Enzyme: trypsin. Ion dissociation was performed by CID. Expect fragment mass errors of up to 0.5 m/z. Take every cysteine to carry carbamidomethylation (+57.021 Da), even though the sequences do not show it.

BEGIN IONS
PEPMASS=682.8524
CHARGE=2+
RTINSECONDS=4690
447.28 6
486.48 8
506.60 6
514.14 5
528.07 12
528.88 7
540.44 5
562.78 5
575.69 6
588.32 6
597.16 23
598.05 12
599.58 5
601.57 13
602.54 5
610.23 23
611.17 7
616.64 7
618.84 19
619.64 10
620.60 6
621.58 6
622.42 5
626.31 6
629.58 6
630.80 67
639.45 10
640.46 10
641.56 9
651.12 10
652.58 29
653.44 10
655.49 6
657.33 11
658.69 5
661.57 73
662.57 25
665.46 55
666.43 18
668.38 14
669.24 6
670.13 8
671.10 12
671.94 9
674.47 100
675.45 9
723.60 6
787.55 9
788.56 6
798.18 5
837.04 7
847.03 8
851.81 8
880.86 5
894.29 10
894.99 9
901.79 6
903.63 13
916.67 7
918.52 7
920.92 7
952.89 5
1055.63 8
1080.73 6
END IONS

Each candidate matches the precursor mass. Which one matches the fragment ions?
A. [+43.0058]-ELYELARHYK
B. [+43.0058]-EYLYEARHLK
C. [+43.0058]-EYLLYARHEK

A, namely [+43.0058]-ELYELARHYK. Matches among the b and y ions: 10 for A, 3 for B and 6 for C.

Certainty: 85%
Fragment matches: [(447.28, "y3"), (674.47, "y5"), (787.55, "y6"), (597.16, "y9++"), (918.52, "b7"), (1055.63, "b8"), (657.33, "y5-NH3"), (675.45, "y5 isotope")]